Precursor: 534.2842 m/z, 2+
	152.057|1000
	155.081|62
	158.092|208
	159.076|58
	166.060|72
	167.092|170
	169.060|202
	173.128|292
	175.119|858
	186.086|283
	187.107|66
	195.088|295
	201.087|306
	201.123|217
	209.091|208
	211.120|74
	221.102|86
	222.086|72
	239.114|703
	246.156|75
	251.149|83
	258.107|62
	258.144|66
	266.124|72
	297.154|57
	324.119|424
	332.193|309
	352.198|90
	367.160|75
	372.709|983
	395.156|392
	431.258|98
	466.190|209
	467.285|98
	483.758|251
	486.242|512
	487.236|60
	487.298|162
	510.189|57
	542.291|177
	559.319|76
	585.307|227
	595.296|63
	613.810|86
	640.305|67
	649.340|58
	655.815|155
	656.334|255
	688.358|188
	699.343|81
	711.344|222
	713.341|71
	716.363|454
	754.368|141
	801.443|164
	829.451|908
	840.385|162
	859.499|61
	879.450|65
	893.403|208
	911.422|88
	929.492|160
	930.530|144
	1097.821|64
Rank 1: THLNDQLAR, 99%
Modifications: none; Elemental formula: C44H74N16O15; Matched intensity: 29%; Cleavages seen: 6 of 8; Protein: Mechanosensitive ion channel family protein (SPO1922, Q5LS48); Observed mass: 1066.554 Da; Residues the ladder does not order: N4-D5, Q6-L7
What each peak is: 829.45 = y7, 175.12 = y1, 239.11 = b2, 716.36 = y6, 483.76 = y8 2+, 158.09 = y1-NH3, 487.30 = y4, 352.20 = b3, 221.10 = b2-H2O, 699.34 = y6-NH3, 246.16 = y2, 211.12 = a2

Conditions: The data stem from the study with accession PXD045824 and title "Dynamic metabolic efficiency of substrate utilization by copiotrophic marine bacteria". Species in the dataset: Alteromonas macleodii and Ruegeria pomeroyi DSS-3. Sample conditions: strain: DSS-3; material: cells; medium: glucose + acetate. The digest was prepared with trypsin. Instrument = Orbitrap Fusion.